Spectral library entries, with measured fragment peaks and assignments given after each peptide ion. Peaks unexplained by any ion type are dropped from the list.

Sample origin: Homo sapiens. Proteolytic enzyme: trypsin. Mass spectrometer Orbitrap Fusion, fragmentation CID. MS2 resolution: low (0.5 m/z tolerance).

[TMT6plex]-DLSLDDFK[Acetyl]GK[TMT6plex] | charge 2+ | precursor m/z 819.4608
[345.21,24] "b1"
[376.21,23] "y1"
[433.31,25] "y2"
[458.12,15] "b2"
[545.18,19] "b3"
[603.32,19] "y3"
[658.30,15] "b4"
[750.46,100] "y4"
[773.43,89] "b5"
[810.44,53] "parent-H2O++"
[865.59,77] "y5"
[888.47,82] "b6"
[980.53,22] "y6"
[1035.63,15] "b7"
[1093.65,18] "y7"
[1180.72,21] "y8"
[1205.75,17] "b8"
[1293.86,21] "y9"
Certainty: 0.99